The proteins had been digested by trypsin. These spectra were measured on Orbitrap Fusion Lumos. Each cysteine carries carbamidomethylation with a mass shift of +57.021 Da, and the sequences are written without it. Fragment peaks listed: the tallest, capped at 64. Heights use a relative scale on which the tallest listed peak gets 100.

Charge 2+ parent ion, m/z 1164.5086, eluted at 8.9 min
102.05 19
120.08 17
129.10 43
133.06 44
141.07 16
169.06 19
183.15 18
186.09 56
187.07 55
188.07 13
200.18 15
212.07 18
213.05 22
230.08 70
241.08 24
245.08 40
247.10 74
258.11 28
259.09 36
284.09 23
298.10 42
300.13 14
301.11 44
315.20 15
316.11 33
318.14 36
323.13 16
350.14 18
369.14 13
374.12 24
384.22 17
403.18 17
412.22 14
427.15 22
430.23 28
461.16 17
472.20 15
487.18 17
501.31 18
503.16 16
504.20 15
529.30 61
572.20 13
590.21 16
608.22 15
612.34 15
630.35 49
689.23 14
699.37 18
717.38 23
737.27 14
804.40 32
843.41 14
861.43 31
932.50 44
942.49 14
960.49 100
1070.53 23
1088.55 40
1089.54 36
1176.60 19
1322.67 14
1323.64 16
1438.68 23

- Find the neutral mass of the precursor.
  Computed: 2327.003 Da. Method: (m/z − 1.00728) × 2.

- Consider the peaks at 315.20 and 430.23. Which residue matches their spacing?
  Difference 115.03, in line with aspartate (D) (residue mass 115.03).

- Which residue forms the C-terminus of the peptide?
  Residue: asparagine (N).

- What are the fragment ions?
  y1 (133.06) | y2 (247.10) | y3 (318.14) | y5 (504.20) | b3 (315.20) | b4 (430.23) | b5 (529.30) | b6 (630.35) | b7 (717.38) | b8 (804.40) | b9 (861.43) | b10 (960.49) | b11 (1088.55) | b13 (1322.67) | y2-NH3 (230.08) | y3-H2O (300.13) | y3-NH3 (301.11) | y5-NH3 (487.18) | b4-H2O (412.22) | b6-H2O (612.34) | b7-H2O (699.37) | b9-H2O (843.41) | b10-H2O (942.49) | b11-H2O (1070.53) | a2 (200.18) | a5 (501.31) | a10 (932.50) | int. EG-H2O (169.06) | int. AN (186.09) | int. EG (187.07) | int. EE-H2O (241.08) | int. DE (245.08) | int. GEA (258.11) | int. EE (259.09) | int. EEG-H2O (298.10) | int. EEG (316.11) | int. SFD (350.14) | int. DEE (374.12) | int. SDVT (403.18) | int. DEEE (503.16) | immonium E (102.05) | immonium F (120.08)

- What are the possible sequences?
  KVSDVTSSGVQSFDEEEGEANN - 99%

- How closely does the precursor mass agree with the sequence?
  That is an error of -0.5 ppm, since the calculated m/z is 1164.5091.

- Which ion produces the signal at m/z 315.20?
  mz=315.20; ion=b3; description=the first 3 residues (KVS), charge 1+

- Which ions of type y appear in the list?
  y1, y2, y3 and y5.